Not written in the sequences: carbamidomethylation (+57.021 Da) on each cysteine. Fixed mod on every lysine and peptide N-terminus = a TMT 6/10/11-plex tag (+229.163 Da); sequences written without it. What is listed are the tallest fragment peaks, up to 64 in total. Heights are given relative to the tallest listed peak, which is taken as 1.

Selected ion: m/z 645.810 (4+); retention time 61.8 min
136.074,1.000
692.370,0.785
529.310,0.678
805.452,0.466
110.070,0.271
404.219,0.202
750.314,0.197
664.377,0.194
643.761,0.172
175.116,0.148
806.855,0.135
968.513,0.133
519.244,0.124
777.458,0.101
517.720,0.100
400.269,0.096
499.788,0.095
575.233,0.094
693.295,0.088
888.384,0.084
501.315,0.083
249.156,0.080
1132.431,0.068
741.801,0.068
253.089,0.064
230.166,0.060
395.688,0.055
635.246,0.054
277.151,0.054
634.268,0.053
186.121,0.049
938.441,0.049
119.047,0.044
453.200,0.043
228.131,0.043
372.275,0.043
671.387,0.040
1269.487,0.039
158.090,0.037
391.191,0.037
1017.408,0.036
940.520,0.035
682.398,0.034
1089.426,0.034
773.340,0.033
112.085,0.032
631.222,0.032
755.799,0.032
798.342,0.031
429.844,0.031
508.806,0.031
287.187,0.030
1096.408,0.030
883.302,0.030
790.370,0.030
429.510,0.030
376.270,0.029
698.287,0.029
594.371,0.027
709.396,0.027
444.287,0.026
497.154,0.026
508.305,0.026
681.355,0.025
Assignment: GLEYLYLNVHDEDRDDQTR, probability 99%
Molecular formula: C108[13C]4H171N30[15N]O39; Cleavages seen: 17 of 18; Source protein: Cytoplasmic dynein 1 light intermediate chain 1 (Dync1li1, Q8R1Q8); Measured neutral mass: 2579.211 Da; Stretches of unproven order: Q17-T18
Peak labels:
* 110.070 = imm. H
* 112.085 = imm. R-NH3
* 136.074 = imm. Y
* 158.090 = y1-NH3
* 175.116 = y1
* 228.131 = LN internal
* 230.166 = whole tag
* 249.156 = YL-CO internal
* 253.089 = HD internal
* 277.151 = YL internal
* 287.187 = b1
* 372.275 = a2
* 391.191 = YLN internal
* 395.688 = y6(2+)
* 400.269 = b2
* 404.219 = y3
* 429.510 = y10(3+)
* 429.844 = y10(3+) M+1
* 453.200 = y7(2+)
* 497.154 = HDED internal
* 501.315 = a3
* 517.720 = y8(2+)
* 519.244 = y4
* 529.310 = b3
* 575.233 = y9(2+)
* 634.268 = y5
* 635.246 = y10-NH3(2+)
* 643.761 = y10(2+)
* 664.377 = a4
* 692.370 = b4
* 693.295 = y11(2+)
* 741.801 = y12-NH3(2+)
* 750.314 = y12(2+)
* 773.340 = y6-NH3
* 777.458 = a5
* 790.370 = y6
* 798.342 = y13-NH3(2+)
* 805.452 = b5
* 806.855 = y13(2+)
* 888.384 = y14(2+)
* 940.520 = a6
* 968.513 = b6
* 1017.408 = y8-NH3
* 1132.431 = y9-NH3
* 1269.487 = y10-NH3

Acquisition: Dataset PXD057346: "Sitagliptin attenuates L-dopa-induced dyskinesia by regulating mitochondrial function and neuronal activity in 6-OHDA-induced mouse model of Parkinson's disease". The sample analysed here came from Mus musculus. Sample conditions: run type: fraction series; material: striatum; mixed conditions: vehicle + L-dopa and sitagliptin + L-dopa; fraction: fraction 09. Digested with trypsin. Instrument: Orbitrap Exploris 240, HCD.